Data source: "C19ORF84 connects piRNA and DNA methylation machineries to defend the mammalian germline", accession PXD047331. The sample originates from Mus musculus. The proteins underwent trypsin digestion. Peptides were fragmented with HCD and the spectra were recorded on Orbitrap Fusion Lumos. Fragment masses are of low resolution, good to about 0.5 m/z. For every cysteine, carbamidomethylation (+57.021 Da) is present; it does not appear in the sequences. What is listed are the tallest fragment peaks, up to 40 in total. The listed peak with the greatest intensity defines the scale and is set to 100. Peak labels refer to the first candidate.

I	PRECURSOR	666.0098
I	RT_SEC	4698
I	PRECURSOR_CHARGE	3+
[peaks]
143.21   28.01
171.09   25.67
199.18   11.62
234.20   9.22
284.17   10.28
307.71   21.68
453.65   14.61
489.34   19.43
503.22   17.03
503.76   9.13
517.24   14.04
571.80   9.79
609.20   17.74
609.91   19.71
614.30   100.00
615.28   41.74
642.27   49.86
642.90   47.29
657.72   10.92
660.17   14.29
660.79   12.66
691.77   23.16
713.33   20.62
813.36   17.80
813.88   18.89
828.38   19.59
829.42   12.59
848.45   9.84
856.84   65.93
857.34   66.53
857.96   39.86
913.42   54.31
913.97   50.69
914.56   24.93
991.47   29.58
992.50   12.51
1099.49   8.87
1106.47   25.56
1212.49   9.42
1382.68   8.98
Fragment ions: 171.09 = b2, 234.20 = y2, 284.17 = b3, 307.71 = y6(2+), 453.65 = b9(2+), 503.22 = b10(2+), 517.24 = y5, 571.80 = y16(3+), 614.30 = y6, 615.28 = y6+i, 642.27 = b12(2+), 657.72 = y12(2+), 660.17 = p-18(3+), 691.77 = b13(2+), 713.33 = y7, 813.88 = y15(2+), 828.38 = y8, 829.42 = y8+i, 857.34 = y16(2+), 913.42 = y17(2+), 991.47 = y9, 992.50 = y9+i, 1382.68 = b13
Peptide candidates: {"GLLSSSHHSVYDVPPSVSK": "99%"}
PTMs: none
Formula: C88H138N24O29
Precursor mass error: +0.7 ppm
Bonds covered: 11 of 18
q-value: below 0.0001
Taxon: Mus musculus
Neutral mass: 1995.008 Da
Residues the ladder does not order: G1-L2, S5-H7, H8-S9, P15-V17, S18-K19